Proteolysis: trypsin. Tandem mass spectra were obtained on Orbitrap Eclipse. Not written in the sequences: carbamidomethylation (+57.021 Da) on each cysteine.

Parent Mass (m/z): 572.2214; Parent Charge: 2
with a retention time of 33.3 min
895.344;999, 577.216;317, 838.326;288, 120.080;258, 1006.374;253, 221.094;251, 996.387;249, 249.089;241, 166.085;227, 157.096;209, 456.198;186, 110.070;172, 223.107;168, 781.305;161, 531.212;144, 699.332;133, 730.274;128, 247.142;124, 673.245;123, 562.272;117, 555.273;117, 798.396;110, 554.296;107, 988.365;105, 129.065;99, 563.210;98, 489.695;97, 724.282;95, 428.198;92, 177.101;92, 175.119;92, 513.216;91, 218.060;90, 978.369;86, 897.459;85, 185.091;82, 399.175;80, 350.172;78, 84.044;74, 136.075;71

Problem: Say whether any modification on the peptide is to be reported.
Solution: Yes, it has oxidation on M1.

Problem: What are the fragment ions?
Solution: 166.085 y1 +F; 223.107 y2 +G; 577.216 y5 +HGC; 724.282 y6 +F; 781.305 y7 +G; 838.326 y8 +G; 895.344 y9 +G; 996.387 y10 +T; 249.089 b2 +M(ox)T; 489.695 y10-H2O²⁺; 185.091 b2-CH4SO; 221.094 a2; 563.210 precursor-H2O²⁺; 218.060 int GC; 399.175 int GGFH; 110.070 H immonium; 120.080 F immonium

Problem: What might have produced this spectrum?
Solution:
  M(ox)TGGGFHGCGF | secure

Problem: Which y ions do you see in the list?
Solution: y1, y2, y5, y6, y7, y8, y9 and y10.

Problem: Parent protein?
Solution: Uncharacterized protein (TGME49_307810, S8EQQ8), residues 413 to 423.